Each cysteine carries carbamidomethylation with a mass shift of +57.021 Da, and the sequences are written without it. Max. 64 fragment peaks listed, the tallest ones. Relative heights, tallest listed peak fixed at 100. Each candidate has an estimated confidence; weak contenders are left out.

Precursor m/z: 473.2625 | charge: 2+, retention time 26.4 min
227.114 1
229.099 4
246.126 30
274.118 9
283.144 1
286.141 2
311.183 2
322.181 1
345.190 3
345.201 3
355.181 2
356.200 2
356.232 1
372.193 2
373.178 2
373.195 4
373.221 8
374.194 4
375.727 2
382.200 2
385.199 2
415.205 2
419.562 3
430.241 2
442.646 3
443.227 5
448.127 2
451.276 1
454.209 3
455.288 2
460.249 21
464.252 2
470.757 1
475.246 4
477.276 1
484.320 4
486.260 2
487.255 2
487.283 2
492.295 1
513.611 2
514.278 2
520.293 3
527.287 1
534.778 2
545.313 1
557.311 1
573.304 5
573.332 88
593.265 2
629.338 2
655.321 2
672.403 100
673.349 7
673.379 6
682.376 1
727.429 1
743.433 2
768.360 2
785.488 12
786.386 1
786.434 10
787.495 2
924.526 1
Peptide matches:
1. CLVLSPTR (confidence 0.99)
Elemental formula: C40H72N12O12S | Precursor error: -0.9 ppm | Intensity explained: 71% | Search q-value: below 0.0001 | Organism: Caulobacter vibrioides | Stretches of unproven order: P6-R8
Identified fragments: a2 at 246.126, b2 at 274.118, internal SPT at 286.141, a3 at 345.201, b3-H2O at 355.181, b3 at 373.195, y3 at 373.221, y4-NH3 at 443.227, y4 at 460.249, precursor-H2O++ at 464.252, a5 at 545.313, b5 at 573.304, y5 at 573.332, y6 at 672.403, y7 at 785.488

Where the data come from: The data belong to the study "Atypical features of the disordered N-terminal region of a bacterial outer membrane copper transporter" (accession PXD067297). The sample under study is from Caulobacter vibrioides NA1000. Sample details: strain: NA1000; medium: PYE. Protease: trypsin. Note that the instrument was timsTOF Pro.